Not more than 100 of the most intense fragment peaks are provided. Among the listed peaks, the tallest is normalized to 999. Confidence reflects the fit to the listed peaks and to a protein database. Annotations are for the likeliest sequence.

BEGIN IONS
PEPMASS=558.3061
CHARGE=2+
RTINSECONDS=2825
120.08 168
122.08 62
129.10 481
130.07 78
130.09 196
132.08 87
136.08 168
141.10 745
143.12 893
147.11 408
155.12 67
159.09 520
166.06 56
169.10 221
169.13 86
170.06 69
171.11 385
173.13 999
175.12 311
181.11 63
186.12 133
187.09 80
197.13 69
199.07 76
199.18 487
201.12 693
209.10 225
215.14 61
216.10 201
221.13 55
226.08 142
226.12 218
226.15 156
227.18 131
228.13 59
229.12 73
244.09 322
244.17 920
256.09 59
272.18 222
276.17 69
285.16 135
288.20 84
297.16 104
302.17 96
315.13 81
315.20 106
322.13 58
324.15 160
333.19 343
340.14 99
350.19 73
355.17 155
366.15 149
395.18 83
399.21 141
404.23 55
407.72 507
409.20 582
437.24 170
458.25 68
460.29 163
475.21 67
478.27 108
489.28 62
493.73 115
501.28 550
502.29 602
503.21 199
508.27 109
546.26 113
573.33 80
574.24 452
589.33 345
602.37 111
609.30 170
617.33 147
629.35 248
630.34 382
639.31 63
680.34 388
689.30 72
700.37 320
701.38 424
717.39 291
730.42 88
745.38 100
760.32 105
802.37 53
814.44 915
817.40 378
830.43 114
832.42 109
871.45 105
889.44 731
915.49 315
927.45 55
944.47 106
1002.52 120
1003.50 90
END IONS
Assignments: 175.12 = y1; 276.17 = y2; 460.29 = y4; 589.33 = y5; 717.39 = y6; 814.44 = y7; 407.72 = y7++; 915.49 = y8; 458.25 = y8++; 201.12 = b2; 302.17 = b3; 350.19 = y6-H2O++; 399.21 = y7-NH3++; 173.13 = a2
Match: SITPQEALTR
Conf.: very strong, 99%
PTMs: none | Formula: C47H82N14O17 | Mass error: -0.5 ppm | Bond coverage: 7 of 9 | From protein: Anthranilate phosphoribosyltransferase (trpD, Q1LIH4)
Likely interfering peptide: GLNEAGAPAWK [z=2] - 147.11 = y1; 171.11 = b2; 285.16 = b3; 333.19 = y2; 404.23 = y3; 501.28 = y4; 700.37 = y7

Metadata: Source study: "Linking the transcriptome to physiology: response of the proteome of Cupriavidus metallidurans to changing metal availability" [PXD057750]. Material from Cupriavidus metallidurans CH34 was analysed. Recorded for this sample: medium: Tris-buffered mineral salt medium with sodium gluconate. The digestion used trypsin. Acquisition: HCD on Orbitrap Exploris 480.